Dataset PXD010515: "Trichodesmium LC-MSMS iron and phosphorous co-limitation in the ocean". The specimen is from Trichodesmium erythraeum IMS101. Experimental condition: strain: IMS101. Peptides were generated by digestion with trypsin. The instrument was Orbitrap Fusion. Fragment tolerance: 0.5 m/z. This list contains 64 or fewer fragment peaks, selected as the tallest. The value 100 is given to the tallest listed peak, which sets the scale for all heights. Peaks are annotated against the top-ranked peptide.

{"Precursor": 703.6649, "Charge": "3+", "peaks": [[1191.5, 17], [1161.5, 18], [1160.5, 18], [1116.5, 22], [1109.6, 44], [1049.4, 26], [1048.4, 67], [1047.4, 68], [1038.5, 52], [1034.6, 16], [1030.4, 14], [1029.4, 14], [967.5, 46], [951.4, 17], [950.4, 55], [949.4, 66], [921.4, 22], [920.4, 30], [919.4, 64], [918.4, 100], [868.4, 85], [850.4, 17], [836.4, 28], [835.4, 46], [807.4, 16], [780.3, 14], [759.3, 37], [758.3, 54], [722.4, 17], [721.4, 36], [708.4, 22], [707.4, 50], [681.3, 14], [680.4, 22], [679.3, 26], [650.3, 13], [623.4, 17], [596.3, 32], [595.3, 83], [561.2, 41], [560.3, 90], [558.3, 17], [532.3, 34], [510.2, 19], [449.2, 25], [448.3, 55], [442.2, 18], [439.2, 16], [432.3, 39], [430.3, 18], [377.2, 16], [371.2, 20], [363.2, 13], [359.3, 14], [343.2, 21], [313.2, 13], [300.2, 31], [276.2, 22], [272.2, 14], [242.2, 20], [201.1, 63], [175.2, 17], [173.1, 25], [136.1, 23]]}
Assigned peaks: y1+ = 175.2 | y3+ = 377.2 | y4+ = 448.3 | y5+ = 595.3 | y6+ = 758.3 | y7+ = 918.4 | y8+ = 1047.4 | y9+ = 1160.5 | b3+ = 432.3 | b4+ = 560.3 | b5+ = 707.4 | b6+ = 835.4 | b7+ = 949.4 | b9+ = 1191.5 | y4-H2O+ = 430.3 | y8-H2O+ = 1029.4 | a2+ = 276.2 | a5+ = 679.3 | a6+ = 807.4 | imm Y = 136.1 | b4+ M+1 = 561.2 | b5+ M+1 = 708.4 | b6+ M+1 = 836.4 | y7+ M+1 = 919.4
Candidate: RFQQFQNLEC[Carbamidomethyl]YFAMAR [0.99]
PTMs: carbamidomethylation on C10; Elemental formula: C94H137N27O25S2; Calculated mass: 2107.9720 Da; Precursor mass error: +0.4 ppm; Matched intensity: 48%; Bonds covered: 12 of 15; Protein match: 5-methyltetrahydropteroyltriglutamate--homocysteine methyltransferase (metE, Q117R7); Order taken from the database: R1-Q3, M14-A15